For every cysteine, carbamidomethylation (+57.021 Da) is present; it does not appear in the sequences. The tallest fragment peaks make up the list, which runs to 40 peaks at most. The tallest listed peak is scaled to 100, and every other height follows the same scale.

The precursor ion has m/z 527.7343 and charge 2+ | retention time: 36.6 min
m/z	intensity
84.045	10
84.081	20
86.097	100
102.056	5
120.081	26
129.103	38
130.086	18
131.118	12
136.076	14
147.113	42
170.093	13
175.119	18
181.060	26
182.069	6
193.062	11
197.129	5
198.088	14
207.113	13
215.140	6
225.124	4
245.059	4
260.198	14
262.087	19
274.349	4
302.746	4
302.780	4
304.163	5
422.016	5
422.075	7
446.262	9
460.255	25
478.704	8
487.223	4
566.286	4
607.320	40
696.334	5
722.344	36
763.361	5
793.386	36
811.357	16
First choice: NM[Oxidation]ADFGVER
Confidence: 99%
Not ruled out: none close
Modified residues: oxidation on M2; Elemental formula: C43H67N13O16S; Monoisotopic mass: 1053.4549 Da; Error: -0.9 ppm; Share of listed intensity explained: 36%; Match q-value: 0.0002; From protein: Evolutionarily conserved signaling intermediate in Toll pathway, mitochondrial (ECSIT, Q9U6M0); Residues: 96-104; Protein's organism: Drosophila melanogaster; Precursor neutral mass: 1053.454 Da; Order taken from the database: N1-M2, G6-V7
Ions assigned: 607.320 -> y5+, 793.386 -> y7+, 722.344 -> y6+, 120.081 -> imm F, 460.255 -> y4+, 262.087 -> b2+, 175.119 -> y1+, 198.088 -> b2-CH4SO+, 84.045 -> imm E-H2O, 304.163 -> y2+, 102.056 -> imm E, 245.059 -> b2-NH3+

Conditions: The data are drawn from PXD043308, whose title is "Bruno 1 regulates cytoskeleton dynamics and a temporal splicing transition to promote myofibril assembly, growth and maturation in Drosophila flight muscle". Origin (species): Drosophila melanogaster. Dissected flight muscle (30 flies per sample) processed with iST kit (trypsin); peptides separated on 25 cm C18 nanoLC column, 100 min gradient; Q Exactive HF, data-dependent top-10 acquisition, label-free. Sample details: material: flight muscle. Proteins were cut into peptides with trypsin. The spectra come from Q Exactive HF, and fragmentation was by HCD.